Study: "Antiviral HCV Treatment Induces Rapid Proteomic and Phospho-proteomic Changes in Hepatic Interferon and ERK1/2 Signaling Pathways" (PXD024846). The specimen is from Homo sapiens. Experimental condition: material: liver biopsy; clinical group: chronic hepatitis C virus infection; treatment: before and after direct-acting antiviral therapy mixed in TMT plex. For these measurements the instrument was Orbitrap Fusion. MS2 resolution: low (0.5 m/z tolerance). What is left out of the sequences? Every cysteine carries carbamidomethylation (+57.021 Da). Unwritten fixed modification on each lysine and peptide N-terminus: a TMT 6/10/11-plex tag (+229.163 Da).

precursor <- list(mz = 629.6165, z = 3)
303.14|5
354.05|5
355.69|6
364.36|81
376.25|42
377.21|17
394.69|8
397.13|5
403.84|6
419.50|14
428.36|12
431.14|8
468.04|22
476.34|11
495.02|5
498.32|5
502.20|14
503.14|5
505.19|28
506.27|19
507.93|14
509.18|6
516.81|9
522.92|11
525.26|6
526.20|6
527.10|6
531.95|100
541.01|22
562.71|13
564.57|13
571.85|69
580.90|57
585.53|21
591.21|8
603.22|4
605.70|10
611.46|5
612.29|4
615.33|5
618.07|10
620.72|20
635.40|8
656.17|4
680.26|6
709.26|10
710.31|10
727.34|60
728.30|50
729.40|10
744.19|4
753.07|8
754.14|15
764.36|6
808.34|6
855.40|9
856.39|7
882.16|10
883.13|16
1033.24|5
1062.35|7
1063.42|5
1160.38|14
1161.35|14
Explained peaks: y_2 at 303.14, y_6 2+ at 364.36, y_7 2+ at 428.36, y_3 at 431.14, b_7-H3PO4 2+ at 468.04, y_4 at 502.20, y_4 13C at 503.14, b_7-H2O 2+ at 507.93, b_7 2+ at 516.81, b_8-H3PO4 2+ at 531.95, y_9 2+ at 541.01, b_8-H2O 2+ at 571.85, b_8 2+ at 580.90, y_10-H2O 2+ at 615.33, b_5-H3PO4 or y_6-H2O at 709.26, y_6 at 727.34, y_7 at 855.40, b_8-H3PO4 at 1062.35, b_8-H3PO4 13C at 1063.42, b_8 at 1160.38
Sequence: SAT[+79.9663]AS[+79.9663]PQQPQAQQR
ID confidence: 0.65
Other candidates: S[+79.9663]ATAS[+79.9663]PQQPQAQQR (prob. 0.20)
Too few site-determining ions to place the modification firmly.